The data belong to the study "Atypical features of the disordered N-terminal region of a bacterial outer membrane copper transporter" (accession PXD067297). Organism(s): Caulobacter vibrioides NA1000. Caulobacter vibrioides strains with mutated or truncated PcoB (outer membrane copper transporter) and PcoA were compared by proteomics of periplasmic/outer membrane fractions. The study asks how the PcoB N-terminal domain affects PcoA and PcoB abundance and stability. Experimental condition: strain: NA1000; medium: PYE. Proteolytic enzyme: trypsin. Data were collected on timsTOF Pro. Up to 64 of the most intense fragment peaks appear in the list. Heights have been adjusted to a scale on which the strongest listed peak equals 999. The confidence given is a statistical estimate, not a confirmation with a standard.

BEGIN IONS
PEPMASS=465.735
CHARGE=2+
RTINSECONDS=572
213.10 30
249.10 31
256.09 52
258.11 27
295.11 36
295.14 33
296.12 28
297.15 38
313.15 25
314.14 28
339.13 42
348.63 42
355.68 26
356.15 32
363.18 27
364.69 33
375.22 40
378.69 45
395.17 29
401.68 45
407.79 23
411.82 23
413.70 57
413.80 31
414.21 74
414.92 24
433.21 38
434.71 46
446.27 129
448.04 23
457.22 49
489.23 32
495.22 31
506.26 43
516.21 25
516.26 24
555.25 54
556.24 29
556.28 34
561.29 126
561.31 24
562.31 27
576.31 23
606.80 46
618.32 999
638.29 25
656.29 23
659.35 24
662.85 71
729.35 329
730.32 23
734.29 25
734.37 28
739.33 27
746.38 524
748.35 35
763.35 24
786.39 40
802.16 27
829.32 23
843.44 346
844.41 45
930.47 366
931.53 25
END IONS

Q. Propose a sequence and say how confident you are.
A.
1. SPQGDAVTR [secure, 99%]

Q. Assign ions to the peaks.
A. 295.14 is b3-H2O; 296.12 is b3-NH3; 313.15 is b3; 364.69 is y7-H2O++; 413.70 is y8-NH3++; 446.27 is y4; 457.22 is parent-NH3++; 556.24 is b6; 561.29 is y5; 618.32 is y6; 729.35 is y7-NH3; 739.33 is b8-NH3; 746.38 is y7; 843.44 is y8; 930.47 is parent

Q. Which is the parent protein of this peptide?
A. D-xylonolactone lactonase (xylC, Q9A9Z1), residues 219 to 227.

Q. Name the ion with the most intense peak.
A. m/z 618.32 is identified as y6, representing the last 6 residues (GDAVTR), charge 1+.

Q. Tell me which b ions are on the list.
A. b3 and b6.

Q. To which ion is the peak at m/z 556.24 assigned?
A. Peak at m/z 556.24, assigned b6: the first 6 residues (SPQGDA), charge 1+.